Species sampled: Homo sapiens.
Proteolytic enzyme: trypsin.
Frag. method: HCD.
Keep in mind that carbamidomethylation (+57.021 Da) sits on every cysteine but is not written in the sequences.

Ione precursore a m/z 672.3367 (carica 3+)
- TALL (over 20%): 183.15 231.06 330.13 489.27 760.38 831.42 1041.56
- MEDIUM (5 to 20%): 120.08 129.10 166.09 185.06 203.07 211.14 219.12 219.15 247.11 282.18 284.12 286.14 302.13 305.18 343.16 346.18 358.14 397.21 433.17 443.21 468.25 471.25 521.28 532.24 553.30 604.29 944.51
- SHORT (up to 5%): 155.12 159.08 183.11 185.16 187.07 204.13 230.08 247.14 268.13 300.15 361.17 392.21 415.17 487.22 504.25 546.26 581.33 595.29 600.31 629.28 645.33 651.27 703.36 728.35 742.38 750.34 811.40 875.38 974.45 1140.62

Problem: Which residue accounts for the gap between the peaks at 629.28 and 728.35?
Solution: The gap comes to 99.07. The residue that fits is valine (V), residue mass 99.07.

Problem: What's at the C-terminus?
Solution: Lysine, written K.

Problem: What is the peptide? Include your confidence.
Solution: {"DDVIGEVM[Oxidation]VPLAGVDPSTGK": "very strong, 99%"}

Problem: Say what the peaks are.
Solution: y5 at 489.27, b3 at 330.13, y11 at 1041.56, b2 at 231.06, y8 at 760.38, y9 at 831.42, PL-CO internal at 183.15, VM[Oxidation] internal at 247.11, a3 at 302.13, y6 at 604.29, GEVM[Oxidation] internal at 433.17, PL internal at 211.14, PLAGVD internal at 553.30, y5-H2O at 471.25, VM[Oxidation]-CO internal at 219.12, GEV internal at 286.14, a2 at 203.07, y11++ at 521.28, y3 at 305.18, y1-H2O at 129.10, PLA internal at 282.18, VM[Oxidation]V internal at 346.18, y10 at 944.51, b4 at 443.21, AGVD internal at 343.16, GE internal at 187.07, y12 at 1140.62, b6 at 629.28, y4 at 392.21, GEV-H2O internal at 268.13, IGE internal at 300.15, y7 at 703.36, b9 at 974.45, y2 at 204.13, TG internal at 159.08, b7 at 728.35, b8 at 875.38

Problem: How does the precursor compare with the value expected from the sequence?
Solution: By calculation the m/z is 672.3382, which means an error of -2.3 ppm.

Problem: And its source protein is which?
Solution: Synaptotagmin-11 (SYT11, Q9BT88), residues 255 to 274.

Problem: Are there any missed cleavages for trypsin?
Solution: Missed sites: 0.